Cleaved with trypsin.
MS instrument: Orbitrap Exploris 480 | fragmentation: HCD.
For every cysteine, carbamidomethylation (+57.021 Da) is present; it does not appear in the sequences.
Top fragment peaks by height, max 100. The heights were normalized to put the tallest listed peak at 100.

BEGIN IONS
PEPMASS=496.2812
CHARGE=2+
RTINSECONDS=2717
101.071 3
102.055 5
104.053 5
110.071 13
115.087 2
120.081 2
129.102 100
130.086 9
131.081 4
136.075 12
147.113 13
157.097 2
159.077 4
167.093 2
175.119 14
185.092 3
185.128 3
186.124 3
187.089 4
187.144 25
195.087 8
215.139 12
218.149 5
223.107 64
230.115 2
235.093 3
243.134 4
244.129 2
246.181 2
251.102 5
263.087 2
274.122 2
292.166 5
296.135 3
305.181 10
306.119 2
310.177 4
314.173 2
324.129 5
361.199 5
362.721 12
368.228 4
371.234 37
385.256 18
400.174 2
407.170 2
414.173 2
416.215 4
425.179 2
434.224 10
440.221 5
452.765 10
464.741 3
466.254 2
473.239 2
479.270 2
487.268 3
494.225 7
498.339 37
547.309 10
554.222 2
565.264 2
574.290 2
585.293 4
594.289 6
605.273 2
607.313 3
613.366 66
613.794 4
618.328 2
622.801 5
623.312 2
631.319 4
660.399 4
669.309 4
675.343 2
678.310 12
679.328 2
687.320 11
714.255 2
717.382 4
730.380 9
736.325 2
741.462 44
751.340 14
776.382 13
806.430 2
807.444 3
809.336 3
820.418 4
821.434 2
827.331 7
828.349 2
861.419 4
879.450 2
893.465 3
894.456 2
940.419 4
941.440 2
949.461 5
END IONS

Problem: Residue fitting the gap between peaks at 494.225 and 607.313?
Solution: The observed gap, 113.088, agrees with the residue mass of leucine or isoleucine (L/I), 113.084.

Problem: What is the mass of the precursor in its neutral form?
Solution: 990.548 Da, where the mass equals 2 times (m/z − 1.00728).

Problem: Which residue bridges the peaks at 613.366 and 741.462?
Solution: That is a gap of 128.096, so it matches lysine (K) (residue mass 128.095).

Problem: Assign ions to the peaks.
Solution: y1 +R 175.12 | y3 +PL 385.26 | y4 +L 498.34 | y5 +D 613.37 | y6 +K 741.46 | y6++ 371.23 | y7++ +Y 452.77 | b2 +SY 251.10 | b4 +KD 494.23 | b5 +L 607.31 | y3-NH3 368.23 | y6-NH3++ 362.72 | a2 223.11 | int. KD 244.13 | int. YK 292.17 | imm(Y) 136.08

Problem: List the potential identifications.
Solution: SYKDLPLR 0.99
Probably mixed in: IEGHTECLIESAK (3+), giving y1 147.11 | y2 218.15 | b2 243.13 | y3 305.18 | y4 434.22 | y5 547.31 | y7 820.42 | b7 827.33 | b8 940.42 | y8 949.46